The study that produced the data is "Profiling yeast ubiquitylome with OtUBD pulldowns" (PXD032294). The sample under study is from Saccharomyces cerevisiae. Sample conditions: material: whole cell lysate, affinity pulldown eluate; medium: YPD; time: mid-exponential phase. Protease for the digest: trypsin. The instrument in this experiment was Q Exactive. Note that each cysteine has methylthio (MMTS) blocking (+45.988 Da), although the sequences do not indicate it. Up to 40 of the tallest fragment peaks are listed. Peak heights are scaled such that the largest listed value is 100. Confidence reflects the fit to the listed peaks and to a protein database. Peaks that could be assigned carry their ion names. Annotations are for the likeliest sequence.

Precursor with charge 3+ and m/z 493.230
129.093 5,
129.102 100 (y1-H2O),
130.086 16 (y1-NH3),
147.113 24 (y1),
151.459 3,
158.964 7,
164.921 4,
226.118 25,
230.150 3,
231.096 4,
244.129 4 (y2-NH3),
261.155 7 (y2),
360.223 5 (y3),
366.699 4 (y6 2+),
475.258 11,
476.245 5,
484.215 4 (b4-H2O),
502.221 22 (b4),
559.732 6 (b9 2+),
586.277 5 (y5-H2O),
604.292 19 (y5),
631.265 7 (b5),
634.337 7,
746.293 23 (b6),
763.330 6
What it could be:
- ERTDEDKEDVNK | 99%
Monoisotopic mass: 1476.6692 Da
Share of listed intensity explained: 75%
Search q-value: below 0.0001
Precursor neutral mass: 1476.668 Da
Order not shown by the fragments: E1-D4, E8-D9